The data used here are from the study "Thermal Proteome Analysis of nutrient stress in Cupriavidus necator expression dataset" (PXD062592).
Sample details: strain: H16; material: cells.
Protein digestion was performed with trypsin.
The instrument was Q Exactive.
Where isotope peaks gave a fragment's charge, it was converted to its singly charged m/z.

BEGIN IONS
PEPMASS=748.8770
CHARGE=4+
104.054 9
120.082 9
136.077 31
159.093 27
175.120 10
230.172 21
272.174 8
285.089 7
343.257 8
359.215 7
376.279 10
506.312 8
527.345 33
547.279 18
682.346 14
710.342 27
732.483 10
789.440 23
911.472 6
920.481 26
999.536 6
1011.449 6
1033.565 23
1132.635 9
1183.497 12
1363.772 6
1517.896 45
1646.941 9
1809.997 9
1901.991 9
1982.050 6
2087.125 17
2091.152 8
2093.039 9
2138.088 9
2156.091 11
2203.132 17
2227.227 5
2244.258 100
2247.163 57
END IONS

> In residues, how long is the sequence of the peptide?
21 residues in total.

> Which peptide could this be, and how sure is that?
(tmt)-EMGYWDGDYEPK(tmt)DTDLLALFR - firm, 99%

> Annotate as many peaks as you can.
104.05 -> imm M; 120.08 -> imm F; 136.08 -> imm Y; 159.09 -> imm W; 175.12 -> y(1); 230.17 -> cleaved tag; 359.22 -> b(1); 506.31 -> y(4); 547.28 -> b(3); 682.35 -> a(4); 710.34 -> b(4); 732.48 -> y(6); 1011.45 -> b(6); 1183.50 -> b(8); 1517.90 -> y(11); 1646.94 -> y(12); 1810.00 -> y(13); 1982.05 -> y(15)

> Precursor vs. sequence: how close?
Calc. m/z 748.8755, error +2.0 ppm.

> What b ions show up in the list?
b1, b3, b4, b6 and b8.

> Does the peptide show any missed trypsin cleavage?
The chain stayed uncut after K12, which makes 1.

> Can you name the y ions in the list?
y1, y4, y6, y11, y12, y13 and y15.